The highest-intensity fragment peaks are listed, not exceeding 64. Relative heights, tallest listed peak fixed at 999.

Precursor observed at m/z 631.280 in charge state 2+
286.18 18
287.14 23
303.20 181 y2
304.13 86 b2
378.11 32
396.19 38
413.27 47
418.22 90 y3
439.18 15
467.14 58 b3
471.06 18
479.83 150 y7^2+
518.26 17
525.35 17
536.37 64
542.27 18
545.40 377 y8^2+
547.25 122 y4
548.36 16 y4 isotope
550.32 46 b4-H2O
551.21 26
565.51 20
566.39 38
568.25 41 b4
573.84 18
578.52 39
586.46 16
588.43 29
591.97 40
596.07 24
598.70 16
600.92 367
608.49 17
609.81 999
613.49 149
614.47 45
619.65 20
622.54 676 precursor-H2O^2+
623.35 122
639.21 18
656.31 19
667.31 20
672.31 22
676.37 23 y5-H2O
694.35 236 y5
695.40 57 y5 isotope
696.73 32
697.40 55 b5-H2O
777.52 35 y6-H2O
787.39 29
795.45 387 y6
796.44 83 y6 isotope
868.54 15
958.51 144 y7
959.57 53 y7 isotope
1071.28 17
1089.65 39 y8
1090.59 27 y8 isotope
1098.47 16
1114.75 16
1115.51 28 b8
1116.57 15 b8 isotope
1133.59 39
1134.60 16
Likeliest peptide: (+43.01)-EMYTFEDRK
Certainty: highly likely
Close rivals: -
PTMs: carbamylation on the N-terminus; Molecular formula: C54H80N14O19S; Explained intensity: 54%; Bond coverage: 8 of 8; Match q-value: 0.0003; Protein: Histidine--tRNA ligase (hisS, O32039); Protein positions: 64-72; Species: Bacillus subtilis; Residues the ladder does not order: none

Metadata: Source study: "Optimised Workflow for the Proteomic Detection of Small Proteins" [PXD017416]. In terms of species, the sample is from Bacillus subtilis subsp. subtilis str. 168. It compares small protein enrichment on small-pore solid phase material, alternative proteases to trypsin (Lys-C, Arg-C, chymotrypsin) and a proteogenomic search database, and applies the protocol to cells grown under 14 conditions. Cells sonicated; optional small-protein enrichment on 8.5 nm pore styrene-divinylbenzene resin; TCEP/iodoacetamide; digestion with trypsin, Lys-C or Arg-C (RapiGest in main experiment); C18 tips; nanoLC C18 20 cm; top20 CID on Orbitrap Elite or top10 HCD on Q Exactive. Peptides were produced with trypsin as the protease. Spectra were acquired by CID fragmentation. Fragment tolerance: 0.5 m/z.